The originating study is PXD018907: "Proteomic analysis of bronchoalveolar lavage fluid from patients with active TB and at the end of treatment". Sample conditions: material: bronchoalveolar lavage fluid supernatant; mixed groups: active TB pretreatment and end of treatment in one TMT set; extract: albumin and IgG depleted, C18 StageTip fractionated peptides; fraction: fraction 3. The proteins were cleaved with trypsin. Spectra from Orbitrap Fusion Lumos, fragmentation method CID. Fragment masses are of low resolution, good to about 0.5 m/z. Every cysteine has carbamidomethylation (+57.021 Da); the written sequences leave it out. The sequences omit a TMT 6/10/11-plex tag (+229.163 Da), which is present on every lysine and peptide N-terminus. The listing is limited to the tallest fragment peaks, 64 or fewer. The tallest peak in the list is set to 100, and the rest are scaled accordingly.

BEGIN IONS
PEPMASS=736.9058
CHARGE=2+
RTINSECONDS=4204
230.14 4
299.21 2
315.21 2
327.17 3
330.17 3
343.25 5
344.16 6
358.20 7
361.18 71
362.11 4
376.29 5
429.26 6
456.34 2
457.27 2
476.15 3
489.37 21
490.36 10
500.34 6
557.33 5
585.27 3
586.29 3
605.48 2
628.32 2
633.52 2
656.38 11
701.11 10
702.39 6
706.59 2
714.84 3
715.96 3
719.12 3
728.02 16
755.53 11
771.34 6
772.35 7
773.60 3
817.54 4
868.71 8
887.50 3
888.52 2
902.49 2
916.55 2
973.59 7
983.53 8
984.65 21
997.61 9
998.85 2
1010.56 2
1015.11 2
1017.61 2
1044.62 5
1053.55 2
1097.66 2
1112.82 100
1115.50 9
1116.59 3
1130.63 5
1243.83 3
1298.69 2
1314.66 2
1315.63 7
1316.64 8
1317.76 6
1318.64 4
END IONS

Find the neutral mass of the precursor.
With 1.00728 as the proton mass, (m/z − 1.00728) × 2 = 1471.797 Da.

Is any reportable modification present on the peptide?
No.

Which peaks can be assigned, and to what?
330.17 -> a1; 343.25 -> y2-H2O; 344.16 -> y2-NH3; 358.20 -> b1; 361.18 -> y2; 362.11 -> y2 13C; 429.26 -> b2; 476.15 -> y3; 500.34 -> b3; 557.33 -> b4; 656.38 -> b5; 728.02 -> precursor-H2O++; 755.53 -> b6; 817.54 -> y6; 868.71 -> b7; 916.55 -> y7; 973.59 -> y8; 997.61 -> b8; 1044.62 -> y9; 1112.82 -> b9; 1115.50 -> y10; 1116.59 -> y10 13C; 1298.69 -> b10

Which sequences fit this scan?
QAAGVVIEDWR
Probability correct: 99%

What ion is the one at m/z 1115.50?
The ion y10 gives the peak at m/z 1115.50; it corresponds to the last 10 residues (AAGVVIEDWR), charge 1+.

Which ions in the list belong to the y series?
y2, y3, y6, y7, y8, y9 and y10.